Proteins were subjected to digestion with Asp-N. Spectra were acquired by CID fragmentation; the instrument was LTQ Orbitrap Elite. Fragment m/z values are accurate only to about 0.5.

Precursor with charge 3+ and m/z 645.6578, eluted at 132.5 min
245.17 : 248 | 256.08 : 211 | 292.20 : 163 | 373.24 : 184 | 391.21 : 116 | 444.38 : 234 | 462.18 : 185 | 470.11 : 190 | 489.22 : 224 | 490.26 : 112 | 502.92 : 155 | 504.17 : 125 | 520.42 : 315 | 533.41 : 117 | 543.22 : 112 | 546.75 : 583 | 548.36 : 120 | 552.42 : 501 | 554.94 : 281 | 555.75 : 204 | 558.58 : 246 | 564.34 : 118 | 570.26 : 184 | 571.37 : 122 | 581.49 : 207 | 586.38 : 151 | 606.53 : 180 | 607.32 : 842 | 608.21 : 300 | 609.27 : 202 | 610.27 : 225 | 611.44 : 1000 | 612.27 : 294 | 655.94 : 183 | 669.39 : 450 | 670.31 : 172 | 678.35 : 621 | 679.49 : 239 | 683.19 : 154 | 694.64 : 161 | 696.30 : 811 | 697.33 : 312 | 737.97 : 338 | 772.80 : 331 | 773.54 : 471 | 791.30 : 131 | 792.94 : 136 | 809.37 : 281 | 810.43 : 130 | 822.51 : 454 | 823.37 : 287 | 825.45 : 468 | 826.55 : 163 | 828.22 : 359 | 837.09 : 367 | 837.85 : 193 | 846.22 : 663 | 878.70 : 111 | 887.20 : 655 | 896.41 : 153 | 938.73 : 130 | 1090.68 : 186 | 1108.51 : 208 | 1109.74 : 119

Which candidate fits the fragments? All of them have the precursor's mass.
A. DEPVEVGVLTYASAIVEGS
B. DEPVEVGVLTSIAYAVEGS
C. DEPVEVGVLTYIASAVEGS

(B)

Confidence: 0.99
Ions assigned:
| m/z | ion |
|---|---|
| 245.17 | b2 |
| 292.20 | y3 |
| 373.24 | y4-H2O |
| 391.21 | y4 |
| 462.18 | y5 |
| 470.11 | b9++ |
| 520.42 | b10++ |
| 554.94 | b11-H2O++ |
| 570.26 | b5 |
| 611.44 | b12-H2O++ |
| 655.94 | b13++ |
| 669.39 | b6 |
| 670.31 | b6 isotope |
| 696.30 | y7 |
| 697.33 | y7 isotope |
| 772.80 | b15++ |
| 809.37 | y8 |
| 810.43 | y8 isotope |
| 822.51 | b16++ |
| 825.45 | b8 |
| 826.55 | b8 isotope |
| 887.20 | b17++ |
| 896.41 | y9 |